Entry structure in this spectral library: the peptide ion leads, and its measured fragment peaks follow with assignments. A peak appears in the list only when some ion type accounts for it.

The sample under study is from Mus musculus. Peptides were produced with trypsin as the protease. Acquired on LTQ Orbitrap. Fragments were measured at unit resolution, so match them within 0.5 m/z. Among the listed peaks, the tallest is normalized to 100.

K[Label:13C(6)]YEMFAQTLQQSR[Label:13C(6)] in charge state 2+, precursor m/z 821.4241
396.23 21 y3
409.34 14 b3-H2O
506.27 6 y4-H2O
507.30 6 y4-NH3
524.36 34 y4
558.36 11 b4
637.46 34 y5
705.36 29 b5
738.41 61 y6
739.31 12 y6 isotope
748.44 7 a6
754.78 10 y12++
776.45 19 b6
812.40 59 p-H2O++
849.48 9 y7-NH3
866.40 65 y7
867.55 11 y7 isotope
887.41 8 b7-NH3
904.59 11 b7
905.57 7 b7 isotope
937.48 100 y8
938.63 24 y8 isotope
1005.55 9 b8
1084.55 61 y9
1085.63 18 y9 isotope
1118.48 14 b9
1119.68 7 b9 isotope
1215.66 42 y10
1216.63 16 y10 isotope
1246.53 13 b10
1344.59 51 y11
1345.74 22 y11 isotope
1374.72 9 b11
1461.87 8 b12
1507.65 36 y12
1508.72 13 y12 isotope
Conf.: confident, 99%

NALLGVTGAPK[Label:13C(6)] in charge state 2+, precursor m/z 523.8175
186.12 2 b2
250.26 3 y2
299.24 15 b3
321.27 3 y3
378.29 3 y4
412.28 10 b4
469.30 3 b5
479.37 7 y5
514.51 100 p-H2O++
635.57 20 y7
748.49 22 y8
797.39 9 b9
861.62 9 y9
Conf.: confident, 98%